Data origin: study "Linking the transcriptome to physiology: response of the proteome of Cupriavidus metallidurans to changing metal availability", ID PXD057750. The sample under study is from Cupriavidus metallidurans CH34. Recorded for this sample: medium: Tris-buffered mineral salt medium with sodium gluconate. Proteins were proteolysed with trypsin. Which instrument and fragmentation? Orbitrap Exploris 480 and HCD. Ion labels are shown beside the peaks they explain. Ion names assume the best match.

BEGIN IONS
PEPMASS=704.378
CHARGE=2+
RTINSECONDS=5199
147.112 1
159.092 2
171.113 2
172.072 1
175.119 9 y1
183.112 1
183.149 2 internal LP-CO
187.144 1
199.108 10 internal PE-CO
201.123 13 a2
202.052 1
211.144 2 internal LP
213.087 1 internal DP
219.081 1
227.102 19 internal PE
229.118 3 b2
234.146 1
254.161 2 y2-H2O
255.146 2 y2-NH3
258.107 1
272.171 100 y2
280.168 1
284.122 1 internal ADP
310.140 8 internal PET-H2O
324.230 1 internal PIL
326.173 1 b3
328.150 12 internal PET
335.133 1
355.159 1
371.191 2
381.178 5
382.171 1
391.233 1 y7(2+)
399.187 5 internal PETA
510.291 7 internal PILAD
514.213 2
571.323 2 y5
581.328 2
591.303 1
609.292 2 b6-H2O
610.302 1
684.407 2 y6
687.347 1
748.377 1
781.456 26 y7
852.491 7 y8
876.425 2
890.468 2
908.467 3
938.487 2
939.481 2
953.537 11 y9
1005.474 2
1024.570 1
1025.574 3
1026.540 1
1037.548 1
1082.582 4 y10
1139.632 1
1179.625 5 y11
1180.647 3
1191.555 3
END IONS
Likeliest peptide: DLPETAPILADPR (confident, 99%)
PTMs: none
Taxon: Cupriavidus metallidurans
Neutral mass: 1406.741 Da
Order taken from the database: D1-L2, L9-D11